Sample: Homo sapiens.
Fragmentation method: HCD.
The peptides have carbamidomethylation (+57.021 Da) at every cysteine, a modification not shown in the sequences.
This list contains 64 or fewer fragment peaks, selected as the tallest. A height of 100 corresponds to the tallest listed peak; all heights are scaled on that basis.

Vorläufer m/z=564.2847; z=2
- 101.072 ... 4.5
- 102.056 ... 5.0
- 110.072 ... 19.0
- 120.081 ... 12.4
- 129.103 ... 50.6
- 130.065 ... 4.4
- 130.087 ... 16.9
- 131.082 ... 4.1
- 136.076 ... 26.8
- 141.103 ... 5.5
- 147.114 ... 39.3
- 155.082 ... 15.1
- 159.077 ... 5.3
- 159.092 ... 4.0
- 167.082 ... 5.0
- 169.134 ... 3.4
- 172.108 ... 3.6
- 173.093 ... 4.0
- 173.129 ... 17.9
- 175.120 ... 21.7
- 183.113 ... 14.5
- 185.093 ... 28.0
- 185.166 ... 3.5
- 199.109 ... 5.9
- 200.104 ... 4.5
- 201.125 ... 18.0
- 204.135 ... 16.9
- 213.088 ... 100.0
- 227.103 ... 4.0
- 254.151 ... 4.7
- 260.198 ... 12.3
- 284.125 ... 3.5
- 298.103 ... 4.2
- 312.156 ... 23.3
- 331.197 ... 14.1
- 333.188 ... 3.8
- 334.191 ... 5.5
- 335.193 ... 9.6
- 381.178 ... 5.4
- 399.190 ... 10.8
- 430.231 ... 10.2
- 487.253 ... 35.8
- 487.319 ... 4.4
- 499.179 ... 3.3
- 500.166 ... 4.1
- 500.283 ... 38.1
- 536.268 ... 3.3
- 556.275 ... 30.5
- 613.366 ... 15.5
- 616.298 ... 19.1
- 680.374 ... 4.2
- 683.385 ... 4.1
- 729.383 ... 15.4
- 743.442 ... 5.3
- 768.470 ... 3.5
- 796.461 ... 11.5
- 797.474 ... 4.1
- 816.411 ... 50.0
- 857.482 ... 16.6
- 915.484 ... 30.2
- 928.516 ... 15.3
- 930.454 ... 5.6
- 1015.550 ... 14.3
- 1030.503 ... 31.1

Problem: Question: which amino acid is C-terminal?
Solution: Residue: lysine (K).

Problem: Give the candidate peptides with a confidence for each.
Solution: PDVSLEGPEGK
Probability correct: 0.99
Alternative assignments: none close

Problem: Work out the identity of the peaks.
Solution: b(2) 213.088 | y(1)-H2O 129.103 | y(8) 816.411 | y(1) 147.114 | y(5) 487.253 | y(10) 1030.503 | y(9) 915.484 | a(2) 185.093 | b(3) 312.156 | y(6) 616.298 | internal SL 201.125 | internal SL-CO 173.129 | y(2) 204.135 | y(1)-NH3 130.087 | y(7) 729.383 | internal GP 155.082 | internal SL-H2O 183.113 | b(4) 399.190 | y(4) 430.231 | internal PE-CO 199.109 | b(4)-H2O 381.178 | E immonium 102.056 | internal PE 227.103 | internal EGP 284.125

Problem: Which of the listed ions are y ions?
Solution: y1, y2, y4, y5, y6, y7, y8, y9 and y10.

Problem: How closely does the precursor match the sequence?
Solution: Against the calculated m/z of 564.2826, the error is +3.7 ppm.